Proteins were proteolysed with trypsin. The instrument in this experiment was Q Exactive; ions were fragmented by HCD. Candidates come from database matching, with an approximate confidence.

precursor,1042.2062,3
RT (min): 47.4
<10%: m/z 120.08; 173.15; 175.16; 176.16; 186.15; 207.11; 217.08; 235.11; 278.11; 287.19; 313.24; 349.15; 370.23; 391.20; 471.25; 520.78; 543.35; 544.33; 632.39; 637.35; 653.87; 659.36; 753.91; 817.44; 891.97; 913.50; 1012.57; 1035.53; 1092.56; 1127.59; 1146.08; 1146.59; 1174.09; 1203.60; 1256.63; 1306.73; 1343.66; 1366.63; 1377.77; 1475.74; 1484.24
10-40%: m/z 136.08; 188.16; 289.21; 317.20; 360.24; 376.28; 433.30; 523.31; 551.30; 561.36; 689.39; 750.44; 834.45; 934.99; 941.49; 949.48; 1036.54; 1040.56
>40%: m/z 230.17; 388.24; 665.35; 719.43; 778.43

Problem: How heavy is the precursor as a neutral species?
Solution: Applying (m/z − 1.00728) × 3 yields 3123.597 Da.

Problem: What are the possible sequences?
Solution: (+229.16)-SAYNIYVSESFQEAK(+229.16)DDSAQGK(+229.16)
Match probability: 99%

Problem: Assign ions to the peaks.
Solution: tag ion = 230.17 | b4 = 665.35 | y5 = 719.43 | b5 = 778.43 | b2 = 388.24 | b6 = 941.49 | b1 = 317.20 | y2 = 433.30 | b3 = 551.30 | y6 = 834.45 | imm. Y = 136.08 | a2 = 360.24 | a5 = 750.44 | y9^2+ = 689.39 | b7 = 1040.56 | y1 = 376.28 | a3 = 523.31 | y7 = 949.48 | y3 = 561.36 | a1 = 289.21 | y13^2+ = 934.99 | parent-17^3+ = 1036.54 | y3-17 = 544.33 | a4 = 637.35 | y4 = 632.39 | b16^2+ isotope = 1146.59 | a6 = 913.50 | y17^2+ = 1174.09 | internal AK(+229.16)DD = 659.36 | b17^2+ = 1203.60 | internal YNI = 391.20 | y9 = 1377.77 | imm. F = 120.08 | b8 = 1127.59 | internal YN = 278.11 | y8^2+ = 653.87 | y8 = 1306.73 | b9 = 1256.63 | b2-18 = 370.23 | y16^2+ = 1092.56 | b16^2+ = 1146.08 | a7 = 1012.57 | y10^2+ = 753.91 | internal AY-28 = 207.11 | y3-18 = 543.35 | internal AY = 235.11 | internal AYN = 349.15 | b10 = 1343.66 | internal SE = 217.08

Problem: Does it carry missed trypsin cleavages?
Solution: 1 in total, after K15.

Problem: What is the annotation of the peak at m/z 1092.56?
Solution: m/z 1092.56 is identified as y16^2+, representing the last 16 residues (VSESFQEAKDDSAQGK), charge 2+.